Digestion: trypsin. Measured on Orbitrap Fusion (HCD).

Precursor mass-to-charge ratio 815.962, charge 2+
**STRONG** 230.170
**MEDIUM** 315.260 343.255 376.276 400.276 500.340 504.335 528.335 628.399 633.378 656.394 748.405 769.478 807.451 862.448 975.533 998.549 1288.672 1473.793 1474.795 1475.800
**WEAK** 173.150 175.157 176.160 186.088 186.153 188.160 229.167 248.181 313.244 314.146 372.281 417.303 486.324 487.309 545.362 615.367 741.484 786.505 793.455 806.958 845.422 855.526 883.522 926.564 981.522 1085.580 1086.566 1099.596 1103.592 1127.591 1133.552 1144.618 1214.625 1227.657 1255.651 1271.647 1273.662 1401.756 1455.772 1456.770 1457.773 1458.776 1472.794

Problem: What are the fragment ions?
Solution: 230.17 -> whole tag, 633.38 -> y3, 315.26 -> a1, 656.39 -> b4, 998.55 -> b7, 343.26 -> b1, 376.28 -> y1, 528.34 -> b3, 504.34 -> y2, 862.45 -> y5, 1288.67 -> y9, 400.28 -> b2, 975.53 -> y6, 807.45 -> parent-NH3++, 628.40 -> a4, 748.41 -> y4, 769.48 -> b5, 500.34 -> a3, 1127.59 -> b8, 883.52 -> b6, 615.37 -> y3-H2O, 741.48 -> a5, 1103.59 -> y7, 1255.65 -> b9, 1086.57 -> y7-NH3, 845.42 -> y5-NH3, 487.31 -> y2-NH3, 314.15 -> internal GQQ, 981.52 -> b7-NH3, 806.96 -> parent-H2O++, 1271.65 -> y9-NH3, 1099.60 -> a8, 186.09 -> internal GQ, 1227.66 -> a9, 855.53 -> a6, 486.32 -> y2-H2O, 1214.63 -> y8-NH3, 372.28 -> a2, 1085.58 -> y7-H2O

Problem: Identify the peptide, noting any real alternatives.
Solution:
- (tmt)-IGQQLNDEQK(tmt) (0.99)